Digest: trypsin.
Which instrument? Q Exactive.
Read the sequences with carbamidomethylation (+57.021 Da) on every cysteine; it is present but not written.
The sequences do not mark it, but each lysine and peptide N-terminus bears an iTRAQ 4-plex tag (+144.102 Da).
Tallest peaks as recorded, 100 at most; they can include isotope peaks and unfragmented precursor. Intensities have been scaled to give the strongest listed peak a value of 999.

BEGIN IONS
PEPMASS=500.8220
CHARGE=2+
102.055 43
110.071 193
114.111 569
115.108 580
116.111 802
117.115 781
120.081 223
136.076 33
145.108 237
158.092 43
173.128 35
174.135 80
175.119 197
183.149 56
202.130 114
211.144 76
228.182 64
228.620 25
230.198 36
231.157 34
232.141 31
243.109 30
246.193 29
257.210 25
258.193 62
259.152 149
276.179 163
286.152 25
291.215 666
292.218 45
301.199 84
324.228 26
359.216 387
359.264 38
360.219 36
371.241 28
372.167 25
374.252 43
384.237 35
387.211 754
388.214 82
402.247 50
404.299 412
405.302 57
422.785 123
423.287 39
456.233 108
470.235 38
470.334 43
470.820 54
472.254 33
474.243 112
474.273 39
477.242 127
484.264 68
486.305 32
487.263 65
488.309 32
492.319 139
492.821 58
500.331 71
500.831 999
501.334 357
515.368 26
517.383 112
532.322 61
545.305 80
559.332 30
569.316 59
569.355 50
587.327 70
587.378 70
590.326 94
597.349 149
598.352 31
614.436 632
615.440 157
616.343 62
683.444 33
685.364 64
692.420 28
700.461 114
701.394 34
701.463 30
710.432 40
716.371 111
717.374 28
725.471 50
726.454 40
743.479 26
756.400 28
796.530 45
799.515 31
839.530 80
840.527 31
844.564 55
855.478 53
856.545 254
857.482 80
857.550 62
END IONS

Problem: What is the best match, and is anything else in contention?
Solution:
1) GGQPLLK, 0.99

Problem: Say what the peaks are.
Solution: tag reporter (114.111) | tag reporter (115.108) | tag reporter (116.111) | tag reporter (117.115) | tag ion (145.108) | a(1)+ (174.135) | internal PL-CO (183.149) | b(1)+ (202.130) | internal PL (211.144) | a(2)+ (231.157) | b(2)+ (259.152) | y(1)+ (291.215) | y(1)+ M+1 (292.218) | internal PLL (324.228) | a(3)+ (359.216) | a(3)+ M+1 (360.219) | b(3)+ (387.211) | b(3)+ M+1 (388.214) | y(2)+ (404.299) | y(2)+ M+1 (405.302) | b(4)+ (484.264) | y(3)+ (517.383) | a(5)+ (569.355) | b(5)+ (597.349) | b(5)+ M+1 (598.352) | y(4)+ (614.436) | y(4)+ M+1 (615.440) | b(6)-H2O+ (692.420) | b(6)+ (710.432) | y(5)-NH3+ (725.471) | y(6)+ (799.515)

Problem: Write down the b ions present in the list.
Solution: b1, b2, b3, b4, b5 and b6.